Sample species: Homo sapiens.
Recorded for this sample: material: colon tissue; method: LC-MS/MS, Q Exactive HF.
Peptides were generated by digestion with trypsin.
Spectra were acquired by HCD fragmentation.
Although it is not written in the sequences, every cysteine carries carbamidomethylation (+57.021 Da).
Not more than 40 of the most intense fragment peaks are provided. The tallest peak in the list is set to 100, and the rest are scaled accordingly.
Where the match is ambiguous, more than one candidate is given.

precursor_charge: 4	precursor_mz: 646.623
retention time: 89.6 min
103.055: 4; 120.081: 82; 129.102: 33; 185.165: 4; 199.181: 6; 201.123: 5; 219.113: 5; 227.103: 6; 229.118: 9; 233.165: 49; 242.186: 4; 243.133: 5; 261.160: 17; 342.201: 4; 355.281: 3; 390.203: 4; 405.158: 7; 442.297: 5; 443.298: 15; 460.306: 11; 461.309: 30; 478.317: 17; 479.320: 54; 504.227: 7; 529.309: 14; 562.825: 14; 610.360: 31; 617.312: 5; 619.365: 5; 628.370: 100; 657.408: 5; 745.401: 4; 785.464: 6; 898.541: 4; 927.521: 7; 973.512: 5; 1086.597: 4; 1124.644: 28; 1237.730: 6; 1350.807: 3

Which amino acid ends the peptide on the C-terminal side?
K, that is, lysine.

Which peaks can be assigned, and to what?
529.309 is y4+; 657.408 is y5+ +K; 785.464 is y6+ +Q; 898.541 is y7+ +I; 1124.644 is y9+ +PE; 562.825 is y9++; 1237.730 is y10+ +L; 619.365 is y10++; 1350.807 is y11+ +I; 927.521 is y15++; 261.160 is b2+ +FL; 390.203 is b3+ +E; 129.102 is y1-H2O+; 610.360 is y10-H2O++; 233.165 is a2+; 201.123 is internal EV-CO; 227.103 is internal PE; 229.118 is internal EV; 242.186 is internal IK; 243.133 is internal LE; 342.201 is internal LEV; 405.158 is internal PFC; 504.227 is internal PFCV; 617.312 is internal PFCVI; 120.081 is Imm-F

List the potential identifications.
FLEVIKPFCVILPEIQKPERK (0.99)

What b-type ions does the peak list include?
b2 and b3.

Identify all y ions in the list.
y4, y5, y6, y7, y9, y10, y11 and y15.

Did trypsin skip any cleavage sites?
Yes, 1; the enzyme did not cut after R20.